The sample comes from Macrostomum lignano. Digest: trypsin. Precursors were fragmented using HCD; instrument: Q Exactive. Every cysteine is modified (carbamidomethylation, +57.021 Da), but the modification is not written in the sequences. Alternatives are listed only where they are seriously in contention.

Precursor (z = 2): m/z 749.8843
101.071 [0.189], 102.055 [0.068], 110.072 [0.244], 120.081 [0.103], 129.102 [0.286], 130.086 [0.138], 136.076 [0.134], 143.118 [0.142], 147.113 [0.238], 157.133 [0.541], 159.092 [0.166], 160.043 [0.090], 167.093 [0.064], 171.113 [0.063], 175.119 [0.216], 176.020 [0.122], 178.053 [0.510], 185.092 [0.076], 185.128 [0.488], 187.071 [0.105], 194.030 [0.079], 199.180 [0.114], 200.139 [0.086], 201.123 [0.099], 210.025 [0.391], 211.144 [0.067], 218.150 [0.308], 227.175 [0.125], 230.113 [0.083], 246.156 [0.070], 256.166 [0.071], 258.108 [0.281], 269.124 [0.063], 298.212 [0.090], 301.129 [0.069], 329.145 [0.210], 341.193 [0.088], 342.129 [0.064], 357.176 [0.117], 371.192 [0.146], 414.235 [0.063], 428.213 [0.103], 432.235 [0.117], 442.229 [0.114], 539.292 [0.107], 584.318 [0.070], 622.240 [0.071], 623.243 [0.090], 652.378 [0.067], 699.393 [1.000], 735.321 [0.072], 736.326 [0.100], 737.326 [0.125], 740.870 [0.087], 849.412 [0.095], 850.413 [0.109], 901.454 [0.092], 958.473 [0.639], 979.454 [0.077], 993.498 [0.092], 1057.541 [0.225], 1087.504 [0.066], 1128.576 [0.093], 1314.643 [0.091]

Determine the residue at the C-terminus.
Residue: arginine (R).

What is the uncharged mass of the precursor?
1497.754 Da, from (m/z − 1.00728) × 2.

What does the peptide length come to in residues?
15 amino acid residues.

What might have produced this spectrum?
* AIADAVGSDPAVWAR (prob. 99%)

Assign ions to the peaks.
699.393: y6
958.473: y9
157.133: a2
185.128: b2
258.108: int ADA
1057.541: y10
175.119: y1
159.092: imm. W
371.192: b4
143.118: int AV-CO
357.176: int ADAV
432.235: y3
442.229: b5
187.071: int AD
1128.576: y11
901.454: y8
1314.643: y13
256.166: b3
246.156: y2
414.235: a5
171.113: int AV

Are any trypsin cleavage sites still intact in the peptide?
No missed cleavages.

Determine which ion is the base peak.
The peak at m/z 699.393 belongs to y6, i.e. the last 6 residues (PAVWAR), charge 1+.